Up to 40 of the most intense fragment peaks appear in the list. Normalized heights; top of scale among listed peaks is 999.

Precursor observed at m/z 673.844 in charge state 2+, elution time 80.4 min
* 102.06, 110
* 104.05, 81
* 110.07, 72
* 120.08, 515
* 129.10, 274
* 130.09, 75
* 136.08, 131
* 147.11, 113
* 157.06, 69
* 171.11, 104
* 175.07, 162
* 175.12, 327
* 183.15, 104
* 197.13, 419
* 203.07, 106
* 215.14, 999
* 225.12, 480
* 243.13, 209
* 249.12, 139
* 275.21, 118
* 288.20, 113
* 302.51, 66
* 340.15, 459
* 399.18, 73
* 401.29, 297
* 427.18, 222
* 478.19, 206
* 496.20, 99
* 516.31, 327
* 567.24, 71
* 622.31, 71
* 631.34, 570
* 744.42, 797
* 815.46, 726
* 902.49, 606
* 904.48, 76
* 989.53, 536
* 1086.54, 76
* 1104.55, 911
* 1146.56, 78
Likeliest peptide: ELDSSALDDILR - secure, 99%
Mods: none
Share of listed intensity explained: 74%
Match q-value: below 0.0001
Measured neutral mass: 1345.673 Da
Assigned peaks:
| m/z | ion |
|---|---|
| 102.06 | a1 |
| 157.06 | int SS-H2O |
| 175.07 | int SS |
| 175.12 | y1 |
| 203.07 | int DS |
| 215.14 | a2 |
| 225.12 | b2-H2O |
| 243.13 | b2 |
| 288.20 | y2 |
| 340.15 | b3-H2O |
| 401.29 | y3 |
| 427.18 | b4-H2O |
| 516.31 | y4 |
| 631.34 | y5 |
| 744.42 | y6 |
| 815.46 | y7 |
| 902.49 | y8 |
| 989.53 | y9 |
| 1086.54 | y10-H2O |
| 1104.55 | y10 |

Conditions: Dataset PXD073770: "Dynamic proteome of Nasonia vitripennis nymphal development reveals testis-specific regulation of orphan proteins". The sample analysed here came from Nasonia vitripennis. Digestion enzyme: trypsin. Instrument | Q Exactive HF.